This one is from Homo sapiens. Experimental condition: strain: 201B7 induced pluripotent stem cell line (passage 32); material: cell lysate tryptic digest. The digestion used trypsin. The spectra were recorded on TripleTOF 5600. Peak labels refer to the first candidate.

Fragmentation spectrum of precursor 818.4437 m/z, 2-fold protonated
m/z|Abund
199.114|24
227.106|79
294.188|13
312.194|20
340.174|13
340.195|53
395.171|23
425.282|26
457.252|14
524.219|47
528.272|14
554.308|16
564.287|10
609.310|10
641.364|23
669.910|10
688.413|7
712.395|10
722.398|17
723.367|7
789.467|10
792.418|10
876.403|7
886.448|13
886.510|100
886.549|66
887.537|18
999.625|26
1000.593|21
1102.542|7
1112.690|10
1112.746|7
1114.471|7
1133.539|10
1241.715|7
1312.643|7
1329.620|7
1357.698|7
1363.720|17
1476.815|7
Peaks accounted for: y6 (688.413) | y7 (789.467) | y8 (886.510) | y9 (999.625) | y10 (1112.690) | y11 (1241.715) | y12(2+) (669.910) | b3 (395.171) | b4 (524.219) | int(IPT) (312.194)
Sequence: [-17.0265]-QWPELIPTLIESVK (very high, 99%)
PTMs: cyclisation to pyroglutamate on the N-terminus
Formula: C78H122N16O22
Error: -11.7 ppm
Bonds covered: 7 of 13
Residues the ladder does not order: Q1-W2, L9-K14